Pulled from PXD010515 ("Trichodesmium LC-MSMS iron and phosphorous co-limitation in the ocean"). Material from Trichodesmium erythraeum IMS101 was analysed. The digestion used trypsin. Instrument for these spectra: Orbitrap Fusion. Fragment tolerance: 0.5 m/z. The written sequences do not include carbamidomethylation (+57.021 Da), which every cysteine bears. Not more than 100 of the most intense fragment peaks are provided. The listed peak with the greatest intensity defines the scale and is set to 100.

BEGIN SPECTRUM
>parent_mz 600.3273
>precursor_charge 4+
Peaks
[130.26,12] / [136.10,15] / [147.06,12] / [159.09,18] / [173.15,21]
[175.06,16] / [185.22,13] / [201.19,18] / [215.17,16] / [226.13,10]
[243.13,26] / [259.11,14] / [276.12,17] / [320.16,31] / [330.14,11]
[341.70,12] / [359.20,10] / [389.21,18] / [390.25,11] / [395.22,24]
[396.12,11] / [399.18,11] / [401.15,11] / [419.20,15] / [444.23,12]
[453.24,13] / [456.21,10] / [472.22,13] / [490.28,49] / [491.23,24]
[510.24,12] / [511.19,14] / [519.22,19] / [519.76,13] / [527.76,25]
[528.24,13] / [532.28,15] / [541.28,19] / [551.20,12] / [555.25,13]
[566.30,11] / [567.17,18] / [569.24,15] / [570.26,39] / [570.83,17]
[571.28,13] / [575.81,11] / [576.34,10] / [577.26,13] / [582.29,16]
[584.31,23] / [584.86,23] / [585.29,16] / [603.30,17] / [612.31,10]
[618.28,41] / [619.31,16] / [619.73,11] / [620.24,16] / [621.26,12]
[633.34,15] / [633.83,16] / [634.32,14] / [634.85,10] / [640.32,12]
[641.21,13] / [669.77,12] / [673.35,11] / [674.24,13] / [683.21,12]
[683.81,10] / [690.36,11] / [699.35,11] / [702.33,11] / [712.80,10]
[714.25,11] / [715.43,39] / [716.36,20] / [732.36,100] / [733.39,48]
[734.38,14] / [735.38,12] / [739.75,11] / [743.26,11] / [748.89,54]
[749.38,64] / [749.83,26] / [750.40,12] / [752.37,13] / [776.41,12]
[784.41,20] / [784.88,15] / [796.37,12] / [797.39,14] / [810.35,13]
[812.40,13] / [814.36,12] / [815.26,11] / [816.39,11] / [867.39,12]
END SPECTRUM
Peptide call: RYPGKPINQIVDDAVNQTLTR
Confidence: confident, 99%
Molecular formula: C104H172N32O33; Error: +1.5 ppm; Backbone bonds with an ion: 10 of 20; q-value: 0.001; Species: Trichodesmium erythraeum; Precursor neutral mass: 2397.280 Da
Ion assignments: 136.10 immonium Y, 175.06 y1, 259.11 y2-NH3, 276.12 y2, 320.16 b2, 389.21 y3 or a3, 399.18 b3-H2O, 456.21 b4-H2O, 472.22 y4-H2O, 490.28 y4, 584.31 b10 2+ or b5-H2O, 618.28 y5, 619.31 y5 isotope, 633.83 b11 2+, 699.35 b6, 732.36 y6, 733.39 y6 isotope, 749.38 b13 2+, 784.41 b14 2+ or a7, 812.40 b7, 814.36 y7-NH3